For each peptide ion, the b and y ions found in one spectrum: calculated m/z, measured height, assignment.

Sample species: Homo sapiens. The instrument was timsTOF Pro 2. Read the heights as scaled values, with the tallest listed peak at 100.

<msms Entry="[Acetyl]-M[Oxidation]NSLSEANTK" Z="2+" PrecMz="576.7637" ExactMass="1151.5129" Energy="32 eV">
<mz_values>248.160 304.096 362.203 391.128 433.241 562.283 591.244 649.315 762.399 849.431 963.474</mz_values>
<intensity_values>27 24 16 34 18 36 34 100 30 21 60</intensity_values>
<ann>"y2+" "b2+" "y3+" "b3+" "y4+" "y5+" "b5+" "y6+" "y7+" "y8+" "y9+"</ann>
</msms>

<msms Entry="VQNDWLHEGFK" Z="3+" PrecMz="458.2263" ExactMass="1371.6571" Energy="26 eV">
<mz_values>351.203 457.204 480.245 516.251 573.272 617.304 643.283 730.388 916.468 1031.495</mz_values>
<intensity_values>24 54 88 69 71 100 34 67 21 31</intensity_values>
<ann>"y3+" "b4+" "y4+" "y8++" "y9++" "y5+" "b5+" "y6+" "y7+" "y8+"</ann>
</msms>

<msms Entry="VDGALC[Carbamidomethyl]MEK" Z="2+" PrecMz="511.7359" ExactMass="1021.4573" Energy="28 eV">
<mz_values>215.103 343.161 407.196 567.227 680.311 747.316 751.348 808.369 923.396</mz_values>
<intensity_values>31 36 55 35 49 29 29 100 78</intensity_values>
<ann>"b2+" "b4+" "y3+" "y4+" "y5+" "b7+" "y6+" "y7+" "y8+"</ann>
</msms>